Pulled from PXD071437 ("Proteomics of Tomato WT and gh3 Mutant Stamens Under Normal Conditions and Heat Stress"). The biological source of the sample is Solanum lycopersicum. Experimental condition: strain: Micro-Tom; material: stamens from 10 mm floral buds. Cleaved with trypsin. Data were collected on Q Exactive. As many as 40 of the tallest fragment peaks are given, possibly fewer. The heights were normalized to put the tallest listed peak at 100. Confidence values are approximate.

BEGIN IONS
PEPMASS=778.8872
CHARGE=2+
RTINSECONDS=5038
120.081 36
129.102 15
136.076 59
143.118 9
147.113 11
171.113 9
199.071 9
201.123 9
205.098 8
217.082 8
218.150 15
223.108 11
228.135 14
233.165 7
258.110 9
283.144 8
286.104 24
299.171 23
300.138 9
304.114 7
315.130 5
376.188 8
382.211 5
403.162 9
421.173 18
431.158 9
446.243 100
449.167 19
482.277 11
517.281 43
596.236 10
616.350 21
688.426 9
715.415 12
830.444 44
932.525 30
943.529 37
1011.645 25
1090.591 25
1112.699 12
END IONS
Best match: ESSYFIDVVAPMAK
Match confidence: 99%
Elemental formula: C71H109N15O22S; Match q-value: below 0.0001; Protein match: Methyltransferase (LOC101251208, A0A3Q7IMD4); Protein's organism: Solanum lycopersicum; Order not fixed by the main ion series: E1-S2, P11-M12
Matched peaks:
- y4, 446.243
- imm. Y, 136.076
- y8, 830.444
- y5, 517.281
- y9, 943.529
- imm. F, 120.081
- y10, 1090.591
- b3-H2O, 286.104
- y6, 616.350
- b4-H2O, 449.167
- y1-H2O, 129.102
- y2, 218.150
- y7, 715.415
- y1, 147.113
- b5-H2O, 596.236
- internal APM, 300.138
- internal VA-CO, 143.118
- internal VA, 171.113
- b2-H2O, 199.071
- y2-NH3, 201.123
- internal FID, 376.188
- b2, 217.082
- b3, 304.114
Another precursor seems to contribute: ADQETPLILSVELK, 2+, precursor 778.43. Ions: b3 315.130, y6 688.426, y9 1011.645, y10 1112.699